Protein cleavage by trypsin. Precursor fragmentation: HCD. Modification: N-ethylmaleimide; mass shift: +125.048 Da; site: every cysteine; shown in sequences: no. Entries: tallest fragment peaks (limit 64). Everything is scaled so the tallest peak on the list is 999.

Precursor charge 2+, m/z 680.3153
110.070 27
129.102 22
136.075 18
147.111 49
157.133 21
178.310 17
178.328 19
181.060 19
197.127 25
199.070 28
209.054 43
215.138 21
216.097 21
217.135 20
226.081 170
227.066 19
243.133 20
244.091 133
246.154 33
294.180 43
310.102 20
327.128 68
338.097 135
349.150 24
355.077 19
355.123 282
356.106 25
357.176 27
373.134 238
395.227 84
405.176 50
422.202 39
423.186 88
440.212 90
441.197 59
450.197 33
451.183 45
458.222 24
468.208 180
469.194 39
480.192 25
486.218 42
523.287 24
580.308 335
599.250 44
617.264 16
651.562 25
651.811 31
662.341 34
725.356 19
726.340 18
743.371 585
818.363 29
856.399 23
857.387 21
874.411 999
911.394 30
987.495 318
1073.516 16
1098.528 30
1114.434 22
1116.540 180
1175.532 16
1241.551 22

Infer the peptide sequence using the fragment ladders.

Precursor at m/z 680.3153 and 2+, hence neutral mass 1358.616 Da.

y series, read from the C-terminus, beginning at water plus a proton (19.018):
y1 147.111: +128.093 = K
y2 294.180: +147.069 = F
y3 395.227: +101.047 = T
y4 523.287: +128.060 = Q
y5 580.308: +57.021 = G
y6 743.371: +163.063 = Y
y7 874.411: +131.040 = M
y8 987.495: +113.084 = L/I
y9 1116.540: +129.045 = E
Difference between MH+ and the last y ion: 243.08 = a gap that fits D + Q, or E + N, or G + W (order open)

b series, reading in from the N-terminus, initial value a proton (1.007):
b2 244.091: +243.084 = a gap that fits D + Q, or E + N, or G + W (order open)
b3 373.134: +129.043 = E
b4 486.218: +113.084 = L/I
b5 617.264: +131.046 = M

From these steps alone: {243.084}ELMYGQTFK. L stands for leucine or isoleucine, which have the same mass.

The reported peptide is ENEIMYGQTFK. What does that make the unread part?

EN accounts for the 243.084 gap (calc. 243.086).
Calculated mass 1358.618 Da; observed 1358.616 Da.

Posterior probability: 0.99
Peak labels:
y7	874.41
y6	743.37
y5	580.31
y8	987.50
b3-H2O	355.12
b3	373.13
b4-H2O	468.21
y9	1116.54
b2-H2O	226.08
b2	244.09
y3	395.23
y1	147.11
b5-H2O	599.25
y2	294.18
b4	486.22
b4-NH3	469.19
YGQT internal	450.20
y9-H2O	1098.53
NEI internal	357.18
MYGQ internal	480.19
b3-NH3	356.11
a4	458.22
YGQ internal	349.15
y4	523.29
y7-H2O	856.40
y1-H2O	129.10
EI-CO internal	215.14
a2	216.10
y7-NH3	857.39
EI internal	243.13
y6-H2O	725.36
b2-NH3	227.07
imm(Y)	136.08
y6-NH3	726.34
b5	617.26